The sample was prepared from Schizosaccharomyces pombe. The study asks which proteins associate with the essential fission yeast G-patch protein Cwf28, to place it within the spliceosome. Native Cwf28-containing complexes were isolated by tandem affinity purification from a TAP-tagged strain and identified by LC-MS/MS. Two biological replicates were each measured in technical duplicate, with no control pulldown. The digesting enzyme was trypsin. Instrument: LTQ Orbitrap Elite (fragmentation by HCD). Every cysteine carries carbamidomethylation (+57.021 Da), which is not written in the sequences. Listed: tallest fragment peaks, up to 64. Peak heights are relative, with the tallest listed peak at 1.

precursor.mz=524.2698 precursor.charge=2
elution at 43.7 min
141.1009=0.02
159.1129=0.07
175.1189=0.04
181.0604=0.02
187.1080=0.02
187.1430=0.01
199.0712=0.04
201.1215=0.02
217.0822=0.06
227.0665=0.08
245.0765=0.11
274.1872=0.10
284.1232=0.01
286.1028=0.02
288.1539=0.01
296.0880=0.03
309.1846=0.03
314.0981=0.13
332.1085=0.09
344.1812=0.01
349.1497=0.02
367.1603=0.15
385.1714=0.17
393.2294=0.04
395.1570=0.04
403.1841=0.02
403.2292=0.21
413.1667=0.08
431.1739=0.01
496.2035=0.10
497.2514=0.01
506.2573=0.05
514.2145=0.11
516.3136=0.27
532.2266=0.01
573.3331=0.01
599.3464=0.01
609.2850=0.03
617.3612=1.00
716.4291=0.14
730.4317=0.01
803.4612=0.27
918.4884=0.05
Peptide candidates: {"EDSVTIEVR": "near certain"}
Mods: none
Elemental formula: C43H74N12O18
Calculated mass: 1046.5244 Da
Precursor error: +0.6 ppm
Share of listed intensity explained: 81%
Bond coverage: 8 of 8
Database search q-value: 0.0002
Species: Schizosaccharomyces pombe
Observed mass: 1046.525 Da
Order taken from the database: none
Annotated peaks: 159.1129 = int. SV-CO, 175.1189 = y1, 187.1080 = int. SV, 201.1215 = int. VT, 217.0822 = a2, 227.0665 = b2-H2O, 245.0765 = b2, 274.1872 = y2, 288.1539 = int. SVT, 309.1846 = y5²⁺, 314.0981 = b3-H2O, 332.1085 = b3, 344.1812 = int. TIE, 393.2294 = y7-H2O²⁺, 403.1841 = a4, 403.2292 = y3, 413.1667 = b4-H2O, 431.1739 = b4, 514.2145 = b5-H2O, 516.3136 = y4, 532.2266 = b5, 599.3464 = y5-H2O, 617.3612 = y5, 716.4291 = y6, 803.4612 = y7, 918.4884 = y8